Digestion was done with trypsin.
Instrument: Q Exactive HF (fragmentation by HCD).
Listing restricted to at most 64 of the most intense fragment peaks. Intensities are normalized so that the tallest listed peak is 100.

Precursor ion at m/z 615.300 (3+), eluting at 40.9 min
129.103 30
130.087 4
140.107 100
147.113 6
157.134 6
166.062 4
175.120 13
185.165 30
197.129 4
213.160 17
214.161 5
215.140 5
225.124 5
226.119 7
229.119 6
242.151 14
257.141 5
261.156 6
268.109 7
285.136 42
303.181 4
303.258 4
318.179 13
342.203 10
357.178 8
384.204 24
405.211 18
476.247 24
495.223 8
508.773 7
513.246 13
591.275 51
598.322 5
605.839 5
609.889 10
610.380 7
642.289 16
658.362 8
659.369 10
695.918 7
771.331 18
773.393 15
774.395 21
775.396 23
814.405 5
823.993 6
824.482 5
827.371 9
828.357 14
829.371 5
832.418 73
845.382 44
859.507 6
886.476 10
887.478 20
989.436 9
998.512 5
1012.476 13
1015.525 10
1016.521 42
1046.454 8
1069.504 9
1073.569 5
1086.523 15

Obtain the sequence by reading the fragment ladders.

The neutral mass of the precursor (m/z 615.300, 3+) is 1842.878 Da.

Here is the y series, read from the C-terminus and starting from water plus a proton (19.018):
y1 147.113: +128.095 = K
y2 261.156: +114.043 = N
y3 318.179: +57.023 = G
y4 405.211: +87.032 = S
y5 476.247: +71.036 = A
y6 591.275: +115.028 = D
y? 775.396: +184.121 = a gap, perhaps A + L/I
y? 832.418: +57.022 = G
y? 1073.569: +241.151 = a gap, perhaps L/I + Q
What remains between the final y ion and the whole peptide (MH+)? 770.32 = an open gap

b series read N-terminus first; origin at a proton (1.007):
b2 285.136: +284.129 = a gap, perhaps F + H
b3 384.204: +99.068 = V
b4 513.246: +129.042 = E
b5 642.289: +129.043 = E
b6 771.331: +129.042 = E
b7 828.357: +57.026 = G
b? 1012.476: +184.119 = a gap, perhaps A + L/I
b? 1069.504: +57.028 = G

That gives (284.129 Da)VEEEG(184.119 Da)G(184.121 Da)DASGNK; these steps do not settle the rest.

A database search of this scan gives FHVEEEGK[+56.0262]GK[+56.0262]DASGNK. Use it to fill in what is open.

FH weighs 284.127, for the gap of 284.129.
K[+56.0262] weighs 184.121, for the gap of 184.119.
K[+56.0262] weighs 184.121, for the gap of 184.121.
Whole peptide: calculated 1842.875 Da, measured 1842.878.

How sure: 90%
Fragment ions:
y(8): 832.418
y(6): 591.275
b(2): 285.136
y(1)-H2O: 129.103
b(3): 384.204
y(5): 476.247
y(7): 775.396
y(4): 405.211
b(6): 771.331
b(5): 642.289
b(7): 828.357
int GK[+56.0262]: 242.151
b(4): 513.246
b(8): 1012.476
y(3): 318.179
b(9): 1069.504
int GK[+56.0262]D: 357.178
int HVEE: 495.223
y(9)++: 508.773
y(2): 261.156
int VE: 229.119
y(1): 147.113
y(8)-H2O: 814.405
a(2): 257.141
y(10): 1073.569
y(1)-NH3: 130.087